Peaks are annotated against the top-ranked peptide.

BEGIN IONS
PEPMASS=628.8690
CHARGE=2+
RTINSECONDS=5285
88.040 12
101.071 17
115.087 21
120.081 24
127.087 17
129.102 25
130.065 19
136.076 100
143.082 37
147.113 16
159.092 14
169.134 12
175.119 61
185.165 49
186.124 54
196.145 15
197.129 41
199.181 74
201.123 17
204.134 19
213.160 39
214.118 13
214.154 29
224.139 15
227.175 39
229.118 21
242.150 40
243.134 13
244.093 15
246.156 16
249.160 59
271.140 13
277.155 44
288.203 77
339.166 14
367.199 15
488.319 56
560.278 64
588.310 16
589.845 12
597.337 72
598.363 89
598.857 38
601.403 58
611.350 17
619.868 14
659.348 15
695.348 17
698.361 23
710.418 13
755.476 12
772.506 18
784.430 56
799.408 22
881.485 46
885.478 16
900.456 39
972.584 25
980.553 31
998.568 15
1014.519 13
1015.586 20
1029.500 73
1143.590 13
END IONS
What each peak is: y1 (175.119), y2 (288.203), y4 (488.319), y5 (601.403), y6 (772.506), y8 (1015.586), b2 (242.150), y6-NH3 (755.476), y8-NH3 (998.568), b2-H2O (224.139), b3-NH3 (339.166), a1 (101.071), a2 (214.154), precursor-H2O++ (619.868)
ID: QLNEK(carb)ISLLR
Estimated confidence: highly likely, 90%
Chemical formula: C54H97N17O17
Theoretical neutral mass: 1255.7248 Da
Mass error: -1.1 ppm
Bonds covered: 6 of 9
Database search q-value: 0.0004
Taxon: Homo sapiens
Residues whose order the peaks leave open: Q1-L2, N3-E4, S7-L8

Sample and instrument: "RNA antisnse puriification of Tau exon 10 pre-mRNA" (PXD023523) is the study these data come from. The sample was obtained from Homo sapiens. The sample: strain: SH-SY5Y; material: cells; genotype: stably expressing Tau minigene; treatment: Tau minigene pre-mRNA probe pull-down; extract: RNA antisense purification after UV crosslinking. The proteins were cleaved with trypsin. Fragmentation was carried out by HCD, with Q Exactive HF as the instrument.